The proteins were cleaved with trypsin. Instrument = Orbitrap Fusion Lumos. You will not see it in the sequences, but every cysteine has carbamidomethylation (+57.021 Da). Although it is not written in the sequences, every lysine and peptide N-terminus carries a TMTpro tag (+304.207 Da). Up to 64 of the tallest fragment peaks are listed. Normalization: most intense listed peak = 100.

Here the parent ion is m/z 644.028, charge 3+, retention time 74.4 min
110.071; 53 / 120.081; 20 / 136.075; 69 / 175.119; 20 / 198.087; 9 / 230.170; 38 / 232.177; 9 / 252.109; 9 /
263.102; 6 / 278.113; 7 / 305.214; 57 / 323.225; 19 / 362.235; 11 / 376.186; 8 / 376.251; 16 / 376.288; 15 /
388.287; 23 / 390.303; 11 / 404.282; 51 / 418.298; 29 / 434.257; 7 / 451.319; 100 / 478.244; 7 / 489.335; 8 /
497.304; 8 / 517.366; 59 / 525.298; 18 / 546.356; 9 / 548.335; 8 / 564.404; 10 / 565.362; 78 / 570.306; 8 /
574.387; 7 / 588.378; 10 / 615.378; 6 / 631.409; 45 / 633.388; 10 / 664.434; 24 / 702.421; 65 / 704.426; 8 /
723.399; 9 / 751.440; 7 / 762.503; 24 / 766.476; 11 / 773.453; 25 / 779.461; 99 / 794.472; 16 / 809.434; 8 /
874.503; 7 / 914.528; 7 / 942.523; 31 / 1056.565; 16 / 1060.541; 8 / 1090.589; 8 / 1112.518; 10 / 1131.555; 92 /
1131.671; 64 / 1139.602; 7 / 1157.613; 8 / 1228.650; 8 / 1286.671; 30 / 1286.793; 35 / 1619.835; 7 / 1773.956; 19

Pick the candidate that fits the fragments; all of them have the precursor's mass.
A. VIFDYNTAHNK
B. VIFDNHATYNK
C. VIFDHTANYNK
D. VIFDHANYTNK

A
Matched ions (b and y): 13 for A, 6 for B, 6 for C and 6 for D.

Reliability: near certain, 99%
Peaks accounted for: 451.32 (y1); 565.36 (y2); 702.42 (y3); 773.45 (y4); 874.50 (y5); 404.28 (b1); 517.37 (b2); 664.43 (b3); 779.46 (b4); 942.52 (b5); 1056.57 (b6); 1157.61 (b7); 1228.65 (b8); 548.34 (y2-NH3); 1139.60 (b7-H2O); 376.29 (a1); 914.53 (a5); 252.11 (int. HN); 263.10 (int. FD); 278.11 (int. YN); 376.19 (int. IFD); 110.07 (H immonium); 120.08 (F immonium); 136.08 (Y immonium); 305.21 (whole tag)